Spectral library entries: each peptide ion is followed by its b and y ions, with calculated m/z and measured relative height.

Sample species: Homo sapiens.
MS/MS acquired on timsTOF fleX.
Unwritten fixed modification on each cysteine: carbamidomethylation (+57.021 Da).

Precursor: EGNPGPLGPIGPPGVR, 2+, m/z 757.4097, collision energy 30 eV
455.19 57 b5+
525.31 70 y5+
582.34 99 y6+
665.33 75 b7+
695.42 66 y7+
722.35 32 b8+
792.47 53 y8+
849.49 100 y9+
932.48 65 b10+
962.58 30 y10+
1059.63 47 y11+
1116.65 77 y12+

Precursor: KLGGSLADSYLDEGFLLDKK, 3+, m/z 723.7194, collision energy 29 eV
410.75 100 y7++
496.76 40 b10++
589.33 54 y10++
675.33 46 b13++
703.84 38 b14++
742.41 84 b8+
763.47 36 y6+
820.49 72 y7+
829.44 40 b9+
863.95 37 y15++
992.50 37 b10+
1012.02 33 b19++
1021.03 27 y19++
1064.56 25 y9+
1105.59 23 b11+

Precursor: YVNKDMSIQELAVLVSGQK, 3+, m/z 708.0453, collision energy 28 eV
332.19 41 y3+
419.22 100 y4+
476.23 48 b8++
518.29 41 y5+
522.31 49 y10++
540.26 35 b9++
586.34 61 y11++
604.78 43 b10++
631.38 52 y6+
661.33 81 b11++
696.85 70 b12++
730.45 47 y7+
746.38 39 b13++
801.48 39 y8+
802.92 51 b14++
838.38 20 b7+
852.46 34 b15++
895.97 22 b16++
914.57 24 y9+
951.46 48 b8+
1043.61 27 y10+
1079.52 21 b9+
1171.67 39 y11+
1208.56 34 b10+

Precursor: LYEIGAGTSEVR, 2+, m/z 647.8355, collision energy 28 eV
277.15 77 b2+
406.20 80 b3+
519.28 48 b4+
576.30 31 b5+
591.31 35 y5+
647.34 91 b6+
648.33 92 y6+
704.36 36 b7+
719.37 33 y7+
776.39 100 y8+
805.41 28 b8+
889.47 76 y9+
1018.52 54 y10+
1021.48 26 b10+
1120.55 12 b11+
1181.58 14 y11+

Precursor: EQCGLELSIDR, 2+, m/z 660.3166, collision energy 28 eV
290.15 16 y2+
403.23 61 y3+
418.14 55 b3+
490.26 100 y4+
603.35 77 y5+
732.39 32 y6+
845.47 33 y7+
902.49 70 y8+
1062.52 40 y9+

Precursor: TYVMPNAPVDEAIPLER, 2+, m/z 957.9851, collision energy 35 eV
364.19 55 b3+
495.23 100 b4+
514.30 61 y4+
627.38 51 y5+
698.42 77 y6+
777.36 38 b7+
1138.61 61 y10+
1420.74 53 y13+

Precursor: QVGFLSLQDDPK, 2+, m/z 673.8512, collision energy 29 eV
244.17 36 y2+
285.16 38 b3+
359.19 15 y3+
432.22 20 b4+
474.22 35 y4+
545.31 5 b5+
602.28 31 y5+
632.34 19 b6+
715.36 35 y6+
745.42 31 b7+
802.39 100 y7+
873.48 15 b8+
915.48 57 y8+
988.51 34 b9+
1062.55 17 y9+
1103.54 24 b10+
1119.57 57 y10+
1218.64 34 y11+